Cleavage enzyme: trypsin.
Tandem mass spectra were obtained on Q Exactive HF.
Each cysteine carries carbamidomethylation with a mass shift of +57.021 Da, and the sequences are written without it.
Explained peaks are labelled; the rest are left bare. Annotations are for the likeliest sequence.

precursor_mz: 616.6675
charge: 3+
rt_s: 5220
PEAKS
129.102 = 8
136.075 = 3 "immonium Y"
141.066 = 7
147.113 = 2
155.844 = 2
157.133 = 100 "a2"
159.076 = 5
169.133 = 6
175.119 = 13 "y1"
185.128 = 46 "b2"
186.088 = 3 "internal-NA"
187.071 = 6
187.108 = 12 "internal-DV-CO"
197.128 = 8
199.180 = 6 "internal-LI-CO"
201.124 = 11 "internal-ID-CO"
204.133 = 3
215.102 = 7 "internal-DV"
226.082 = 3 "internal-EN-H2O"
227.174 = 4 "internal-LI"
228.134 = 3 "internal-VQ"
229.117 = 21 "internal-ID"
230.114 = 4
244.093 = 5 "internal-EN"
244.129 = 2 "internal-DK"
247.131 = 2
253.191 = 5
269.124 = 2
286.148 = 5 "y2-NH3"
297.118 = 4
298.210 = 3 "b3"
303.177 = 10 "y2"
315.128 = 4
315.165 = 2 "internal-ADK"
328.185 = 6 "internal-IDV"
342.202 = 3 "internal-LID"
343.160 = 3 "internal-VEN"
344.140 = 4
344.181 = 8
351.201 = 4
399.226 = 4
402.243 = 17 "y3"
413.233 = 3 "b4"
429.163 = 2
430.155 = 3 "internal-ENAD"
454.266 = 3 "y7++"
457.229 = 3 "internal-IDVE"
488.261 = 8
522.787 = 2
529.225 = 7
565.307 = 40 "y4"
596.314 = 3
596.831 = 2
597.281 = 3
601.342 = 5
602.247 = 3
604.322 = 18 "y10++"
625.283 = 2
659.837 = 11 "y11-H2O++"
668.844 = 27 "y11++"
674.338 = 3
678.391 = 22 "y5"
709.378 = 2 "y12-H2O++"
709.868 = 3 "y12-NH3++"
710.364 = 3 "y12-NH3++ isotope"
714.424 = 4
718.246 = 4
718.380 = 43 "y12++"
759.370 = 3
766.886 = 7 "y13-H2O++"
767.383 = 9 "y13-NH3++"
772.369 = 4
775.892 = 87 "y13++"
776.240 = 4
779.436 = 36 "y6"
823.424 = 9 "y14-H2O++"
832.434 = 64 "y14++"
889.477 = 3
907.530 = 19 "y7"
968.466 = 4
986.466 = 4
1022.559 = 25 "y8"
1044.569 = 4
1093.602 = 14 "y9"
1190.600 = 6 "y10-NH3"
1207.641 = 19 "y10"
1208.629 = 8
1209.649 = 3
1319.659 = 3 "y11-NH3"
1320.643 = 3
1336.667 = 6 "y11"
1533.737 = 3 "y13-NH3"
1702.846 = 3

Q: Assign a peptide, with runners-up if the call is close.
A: ALIDVENADKTLYVQR (confidence 99%)
Likely interfering peptide: GEQTQNFTTQIIHFGK, 3+, precursor 616.98. Ions: 147.113 y1; 187.071 b2; 204.133 y2; 315.128 b3; 351.201 y3; 488.261 y4; 601.342 y5; 714.424 y6